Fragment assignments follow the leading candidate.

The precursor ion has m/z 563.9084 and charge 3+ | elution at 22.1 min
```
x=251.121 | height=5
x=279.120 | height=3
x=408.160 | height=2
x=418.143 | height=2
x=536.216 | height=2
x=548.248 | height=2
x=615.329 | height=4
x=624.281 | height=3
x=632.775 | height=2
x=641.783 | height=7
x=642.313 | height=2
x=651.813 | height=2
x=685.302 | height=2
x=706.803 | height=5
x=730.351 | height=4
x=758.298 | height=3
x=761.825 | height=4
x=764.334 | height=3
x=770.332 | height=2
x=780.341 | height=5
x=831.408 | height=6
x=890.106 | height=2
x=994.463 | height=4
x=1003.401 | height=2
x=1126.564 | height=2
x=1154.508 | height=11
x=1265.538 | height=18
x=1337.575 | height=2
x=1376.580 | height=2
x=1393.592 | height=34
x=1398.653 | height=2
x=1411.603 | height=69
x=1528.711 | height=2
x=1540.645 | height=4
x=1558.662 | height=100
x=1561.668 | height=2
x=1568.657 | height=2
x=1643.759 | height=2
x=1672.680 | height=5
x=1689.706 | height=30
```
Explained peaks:
m/z 615.329: y5
m/z 730.351: y6
m/z 831.408: y7
m/z 994.463: y8
m/z 1154.508: y9
m/z 641.783: y10++
m/z 1411.603: y11
m/z 1558.662: y12
m/z 279.120: b2
m/z 408.160: b3
m/z 536.216: b4
m/z 1265.538: y10-NH3
m/z 632.775: y10-H2O++
m/z 1393.592: y11-H2O
m/z 1540.645: y12-H2O
m/z 251.121: a2
m/z 1689.706: p
m/z 418.143: int EQC(+57.02)
Top hit: MFEQC(+57.02)YTDHSPFK
Confidence: near certain, 99%
PTMs: carbamidomethylation on C5
Theoretical neutral mass: 1688.6963 Da
Mass error: +4.2 ppm
Explained intensity: 84%
Cleavages seen: 8 of 12
Source protein: Mitochondrial inner membrane protease ATP23 (L914_11601, W2GIS1)
Location: 176-188
Species: Phytophthora nicotianae
Order taken from the database: H9-K13

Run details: The sample was taken from Phytophthora nicotianae. Cleavage enzyme: trypsin. Analysis was carried out on timsTOF Pro.